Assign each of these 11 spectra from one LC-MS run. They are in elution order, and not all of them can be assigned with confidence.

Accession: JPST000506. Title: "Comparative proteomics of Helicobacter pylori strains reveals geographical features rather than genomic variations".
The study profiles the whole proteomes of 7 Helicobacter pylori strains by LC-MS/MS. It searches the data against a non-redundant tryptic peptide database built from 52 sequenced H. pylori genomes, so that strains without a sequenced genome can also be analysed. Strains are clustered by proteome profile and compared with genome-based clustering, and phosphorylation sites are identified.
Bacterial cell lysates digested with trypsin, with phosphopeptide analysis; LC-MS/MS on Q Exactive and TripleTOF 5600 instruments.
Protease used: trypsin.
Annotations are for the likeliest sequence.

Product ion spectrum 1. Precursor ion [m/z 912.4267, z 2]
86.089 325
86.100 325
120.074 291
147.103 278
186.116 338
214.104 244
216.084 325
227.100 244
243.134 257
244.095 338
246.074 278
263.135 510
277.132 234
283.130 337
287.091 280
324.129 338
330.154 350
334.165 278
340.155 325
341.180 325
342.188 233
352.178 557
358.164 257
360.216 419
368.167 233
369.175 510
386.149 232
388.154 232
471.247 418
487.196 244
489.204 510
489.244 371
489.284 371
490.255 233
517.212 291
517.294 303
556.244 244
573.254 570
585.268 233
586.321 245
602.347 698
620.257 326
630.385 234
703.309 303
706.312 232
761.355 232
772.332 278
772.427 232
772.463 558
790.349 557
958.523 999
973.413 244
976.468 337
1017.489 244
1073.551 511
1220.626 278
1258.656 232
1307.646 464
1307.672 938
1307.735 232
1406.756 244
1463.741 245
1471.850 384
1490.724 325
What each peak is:
m/z 602.35: y5
m/z 772.46: y7
m/z 958.52: y8
m/z 1073.55: y9
m/z 1220.63: y10
m/z 1307.67: y11
m/z 1406.76: y12
m/z 1463.74: y13
m/z 517.21: b6
m/z 471.25: y4-H2O
Ranking:
1. MGGN[Deamidated]GVSFDWGILENVK | 55%
2. MGGNGVSFDWGILENVK as its M+1 isotope | 30%

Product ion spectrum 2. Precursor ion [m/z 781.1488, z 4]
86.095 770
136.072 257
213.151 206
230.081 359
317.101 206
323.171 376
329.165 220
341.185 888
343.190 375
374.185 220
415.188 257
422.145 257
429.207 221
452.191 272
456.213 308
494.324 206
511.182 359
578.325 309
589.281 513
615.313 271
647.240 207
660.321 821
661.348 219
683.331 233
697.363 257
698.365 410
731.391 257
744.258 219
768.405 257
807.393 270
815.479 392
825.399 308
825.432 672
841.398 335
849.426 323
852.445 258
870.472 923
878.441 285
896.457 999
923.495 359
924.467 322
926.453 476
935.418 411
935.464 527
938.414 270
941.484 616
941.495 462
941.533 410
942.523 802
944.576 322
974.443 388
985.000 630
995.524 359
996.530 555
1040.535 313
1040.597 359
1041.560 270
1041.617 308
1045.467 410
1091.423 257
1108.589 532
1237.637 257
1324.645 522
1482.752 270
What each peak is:
m/z 697.36: y5
m/z 768.41: y6
m/z 896.46: y8
m/z 995.52: y9
m/z 698.37: y13^2
m/z 1482.75: y14
m/z 849.43: y17^2
m/z 1041.56: b10
m/z 878.44: y8-H2O
m/z 926.45: y19-NH3^2
m/z 86.10: imm(L/I)
Ranking:
1. APYTDLPIAVLVNGGSASASEIVAGALQDH[Carbamidomethyl]K | 35%

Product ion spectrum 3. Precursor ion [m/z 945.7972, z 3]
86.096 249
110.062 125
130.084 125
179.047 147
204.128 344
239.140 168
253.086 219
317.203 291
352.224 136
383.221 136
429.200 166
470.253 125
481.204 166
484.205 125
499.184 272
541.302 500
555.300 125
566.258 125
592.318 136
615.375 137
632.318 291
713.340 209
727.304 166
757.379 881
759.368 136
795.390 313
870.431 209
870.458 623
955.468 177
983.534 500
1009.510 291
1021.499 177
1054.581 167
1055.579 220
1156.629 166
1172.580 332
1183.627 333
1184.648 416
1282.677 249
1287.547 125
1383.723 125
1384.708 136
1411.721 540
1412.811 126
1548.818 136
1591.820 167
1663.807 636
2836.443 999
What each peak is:
m/z 632.32: y5
m/z 795.39: y6
m/z 1009.51: y8
m/z 1172.58: y9
m/z 541.30: b5
m/z 757.38: b7
m/z 870.46: b8
m/z 983.53: b9
m/z 1054.58: b10
m/z 1183.63: b11
m/z 592.32: b11^2
m/z 1282.68: b12
m/z 1411.72: b13
m/z 1548.82: b14
m/z 1663.81: b15
m/z 130.08: y1-NH3
m/z 352.22: b3-NH3
m/z 955.47: b17-H2O^2
m/z 86.10: imm(L/I)
m/z 1055.58: b10 isotope
Ranking:
1. VRLGDTDLIAEVEHDYTIYGE[Carbamidomethyl]ELK | 35%
2. VRLGDTDLIAEVEHDYTIYGEE[Carbamidomethyl]LK | 35%
3. VRLGDTDLIAEVEHDYTIYGEELK[Carbamidomethyl] | 5%

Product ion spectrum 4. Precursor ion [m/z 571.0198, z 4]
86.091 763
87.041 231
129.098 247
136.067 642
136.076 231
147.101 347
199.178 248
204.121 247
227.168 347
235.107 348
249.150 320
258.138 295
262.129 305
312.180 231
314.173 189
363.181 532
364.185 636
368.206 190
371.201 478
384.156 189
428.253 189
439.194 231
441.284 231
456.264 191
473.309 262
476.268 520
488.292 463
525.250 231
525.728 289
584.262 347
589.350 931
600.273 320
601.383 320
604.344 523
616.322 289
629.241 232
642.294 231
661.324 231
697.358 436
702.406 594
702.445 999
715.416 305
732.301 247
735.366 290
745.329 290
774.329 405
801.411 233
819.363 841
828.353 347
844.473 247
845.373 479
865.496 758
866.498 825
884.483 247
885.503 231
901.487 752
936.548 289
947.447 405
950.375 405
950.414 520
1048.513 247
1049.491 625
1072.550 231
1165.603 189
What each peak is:
m/z 473.31: y5
m/z 604.34: y6
m/z 1048.51: y10
m/z 819.36: b7
m/z 950.41: b8
m/z 1049.49: b9
m/z 525.25: b9^2
Ranking:
1. N[Deamidated]GRIDFDMVIATPDMMAVVGK | 70%

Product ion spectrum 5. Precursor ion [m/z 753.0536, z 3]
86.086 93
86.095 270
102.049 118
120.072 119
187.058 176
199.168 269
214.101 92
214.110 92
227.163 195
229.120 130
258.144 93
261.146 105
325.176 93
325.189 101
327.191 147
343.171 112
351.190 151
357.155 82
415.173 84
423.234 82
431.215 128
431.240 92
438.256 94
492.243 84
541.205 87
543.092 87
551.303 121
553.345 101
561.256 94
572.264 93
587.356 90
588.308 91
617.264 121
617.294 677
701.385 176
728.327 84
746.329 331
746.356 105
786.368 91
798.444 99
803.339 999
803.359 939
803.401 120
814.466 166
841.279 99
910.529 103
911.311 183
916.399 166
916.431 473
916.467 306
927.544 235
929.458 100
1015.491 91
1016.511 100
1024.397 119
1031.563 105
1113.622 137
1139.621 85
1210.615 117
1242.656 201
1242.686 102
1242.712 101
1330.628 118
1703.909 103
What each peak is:
m/z 431.24: y4
m/z 617.29: y6
m/z 746.36: y7
m/z 803.36: y8
m/z 916.43: y9
m/z 1330.63: y13
m/z 1113.62: b10
m/z 1242.69: b11
m/z 343.17: y3-NH3
m/z 728.33: y7-H2O
m/z 910.53: b8-NH3
m/z 86.10: imm(L/I)
Ranking:
1. IILNVNFIGEEVLGEGEANAR | 40%

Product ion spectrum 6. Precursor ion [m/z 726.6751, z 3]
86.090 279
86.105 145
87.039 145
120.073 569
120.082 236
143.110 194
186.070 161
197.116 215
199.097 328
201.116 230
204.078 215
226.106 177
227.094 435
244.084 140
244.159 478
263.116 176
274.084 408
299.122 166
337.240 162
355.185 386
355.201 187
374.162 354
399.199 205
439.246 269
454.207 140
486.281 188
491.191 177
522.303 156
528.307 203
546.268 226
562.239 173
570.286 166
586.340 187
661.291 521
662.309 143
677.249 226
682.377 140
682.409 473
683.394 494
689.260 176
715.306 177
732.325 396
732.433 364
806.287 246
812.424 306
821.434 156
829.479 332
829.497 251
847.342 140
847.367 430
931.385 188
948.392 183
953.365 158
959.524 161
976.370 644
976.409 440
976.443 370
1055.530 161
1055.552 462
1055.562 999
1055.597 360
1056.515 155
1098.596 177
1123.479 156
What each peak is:
m/z 244.16: y2
m/z 486.28: y4
m/z 682.41: y6
m/z 829.48: y7
m/z 1055.56: y9
m/z 399.20: b3
m/z 546.27: b4
m/z 661.29: b5
m/z 732.33: b6
m/z 847.37: b7
m/z 976.41: b8
m/z 1123.48: b9
m/z 355.20: y3-H2O
m/z 491.19: PMFD internal
m/z 570.29: PEFPV internal
m/z 677.25: PMFDAD internal
m/z 120.08: imm(F)
Ranking:
1. [Carbamidomethyl]-LPMFDADEFPEFPVIEPK | 70%

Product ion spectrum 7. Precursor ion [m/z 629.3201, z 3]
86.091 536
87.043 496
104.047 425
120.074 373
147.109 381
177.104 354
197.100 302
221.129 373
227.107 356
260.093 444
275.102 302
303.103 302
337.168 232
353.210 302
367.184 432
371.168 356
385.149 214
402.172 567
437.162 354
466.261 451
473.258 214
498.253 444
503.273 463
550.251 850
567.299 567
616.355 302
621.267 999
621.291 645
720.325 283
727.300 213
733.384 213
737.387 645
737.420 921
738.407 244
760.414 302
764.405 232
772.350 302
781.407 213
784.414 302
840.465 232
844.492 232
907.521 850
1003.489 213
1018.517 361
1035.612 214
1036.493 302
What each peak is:
m/z 466.26: y4
m/z 737.42: y7
m/z 907.52: y9
m/z 437.16: b3
m/z 550.25: b4
m/z 621.29: b5
m/z 1036.49: b9
Ranking:
1. [Carbamidomethyl]-TDYLAVMQGLGLTVGYK | 40%

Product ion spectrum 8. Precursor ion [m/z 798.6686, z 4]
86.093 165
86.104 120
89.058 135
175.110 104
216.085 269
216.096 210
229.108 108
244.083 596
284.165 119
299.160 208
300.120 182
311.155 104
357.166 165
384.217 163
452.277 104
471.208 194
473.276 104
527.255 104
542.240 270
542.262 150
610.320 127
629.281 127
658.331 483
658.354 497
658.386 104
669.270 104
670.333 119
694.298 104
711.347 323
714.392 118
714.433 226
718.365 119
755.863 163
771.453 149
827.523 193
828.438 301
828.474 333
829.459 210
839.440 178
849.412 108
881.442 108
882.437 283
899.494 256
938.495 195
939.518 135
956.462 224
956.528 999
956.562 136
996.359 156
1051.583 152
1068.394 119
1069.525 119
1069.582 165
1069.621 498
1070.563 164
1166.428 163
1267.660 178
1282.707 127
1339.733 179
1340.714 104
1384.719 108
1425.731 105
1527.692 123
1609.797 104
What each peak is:
m/z 473.28: y4
m/z 658.35: y6
m/z 771.45: y7
m/z 828.47: y8
m/z 899.49: y9
m/z 956.53: y10
m/z 1069.62: y11
m/z 1282.71: y13
m/z 1339.73: y14
m/z 471.21: b4
m/z 542.26: b5
m/z 629.28: b6
m/z 1527.69: b15
m/z 1267.66: b26^2
m/z 669.27: b7-NH3
m/z 755.86: b15-NH3^2
m/z 216.10: a2
m/z 86.09: imm(L/I)
Ranking:
1. [Carbamidomethyl]-DALNASGLKPSDVDSVILGNVLGAGLGQNIAR | 40%

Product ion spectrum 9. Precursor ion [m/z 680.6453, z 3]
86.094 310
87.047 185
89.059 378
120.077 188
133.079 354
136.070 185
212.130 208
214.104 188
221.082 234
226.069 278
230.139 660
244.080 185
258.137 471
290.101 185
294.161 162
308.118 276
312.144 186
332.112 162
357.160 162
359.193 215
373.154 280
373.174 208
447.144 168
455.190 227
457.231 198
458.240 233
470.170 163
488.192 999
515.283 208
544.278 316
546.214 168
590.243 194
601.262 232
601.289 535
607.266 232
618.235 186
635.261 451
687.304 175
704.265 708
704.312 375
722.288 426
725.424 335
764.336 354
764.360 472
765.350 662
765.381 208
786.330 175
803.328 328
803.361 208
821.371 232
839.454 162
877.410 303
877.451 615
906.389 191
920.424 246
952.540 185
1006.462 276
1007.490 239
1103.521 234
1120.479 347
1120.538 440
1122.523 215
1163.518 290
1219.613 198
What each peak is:
m/z 544.28: y4
m/z 601.29: y5
m/z 764.36: y6
m/z 877.45: y7
m/z 1120.54: y9
m/z 1219.61: y10
m/z 373.17: b3
m/z 488.19: b4
m/z 635.26: b5
m/z 722.29: b6
m/z 821.37: b7
m/z 920.42: b8
m/z 1163.52: b10
m/z 1103.52: y9-NH3
m/z 803.36: b7-H2O
m/z 455.19: GSYF internal
m/z 86.09: imm(L/I)
Ranking:
1. [Carbamidomethyl]-SLDDFSVVNEIYGSYFK | 75%

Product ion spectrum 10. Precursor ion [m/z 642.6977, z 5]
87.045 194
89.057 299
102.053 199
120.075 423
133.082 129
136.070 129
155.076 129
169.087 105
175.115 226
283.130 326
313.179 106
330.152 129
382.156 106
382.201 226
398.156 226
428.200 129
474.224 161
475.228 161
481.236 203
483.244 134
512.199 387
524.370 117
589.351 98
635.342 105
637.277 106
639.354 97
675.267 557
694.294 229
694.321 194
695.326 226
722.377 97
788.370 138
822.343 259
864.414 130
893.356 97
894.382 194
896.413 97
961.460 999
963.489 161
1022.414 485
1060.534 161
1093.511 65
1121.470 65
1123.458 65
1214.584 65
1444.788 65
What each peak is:
m/z 175.12: y1
m/z 474.22: y4
m/z 637.28: y5
m/z 694.32: y6
m/z 864.41: y8
m/z 961.46: y9
m/z 481.24: y9^2
m/z 1060.53: y10
m/z 398.16: b3
m/z 512.20: b4
m/z 675.27: b5
m/z 822.34: b6
m/z 893.36: b7
m/z 1022.41: b8
m/z 1121.47: b9
m/z 102.05: imm(E)
Ranking:
1. [Carbamidomethyl]-NPENYFAEVEQAAFTPANVVPGIGYSPDR | 40%

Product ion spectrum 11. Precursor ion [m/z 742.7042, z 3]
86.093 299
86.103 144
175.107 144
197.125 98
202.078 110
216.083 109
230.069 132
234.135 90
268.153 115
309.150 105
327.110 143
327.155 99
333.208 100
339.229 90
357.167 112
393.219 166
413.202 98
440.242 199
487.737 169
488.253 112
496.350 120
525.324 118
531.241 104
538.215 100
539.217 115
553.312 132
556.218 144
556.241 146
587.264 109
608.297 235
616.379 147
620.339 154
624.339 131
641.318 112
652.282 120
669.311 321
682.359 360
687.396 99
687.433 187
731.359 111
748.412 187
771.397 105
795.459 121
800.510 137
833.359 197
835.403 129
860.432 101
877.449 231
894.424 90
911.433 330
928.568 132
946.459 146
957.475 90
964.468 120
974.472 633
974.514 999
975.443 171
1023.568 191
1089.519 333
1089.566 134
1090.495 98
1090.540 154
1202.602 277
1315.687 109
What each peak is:
m/z 393.22: y3
m/z 620.34: y5
m/z 748.41: y6
m/z 877.45: y7
m/z 974.51: y8
m/z 1089.52: y9
m/z 1202.60: y10
m/z 1315.69: y11
m/z 556.24: b6
m/z 669.31: b7
m/z 911.43: b9
m/z 860.43: y7-NH3
m/z 957.48: y8-NH3
m/z 538.22: b6-H2O
m/z 202.08: a2
m/z 641.32: a7
m/z 86.09: imm(L/I)
Ranking:
1. [Carbamidomethyl]-GDPASALLEILDPEQNIAFR | 35%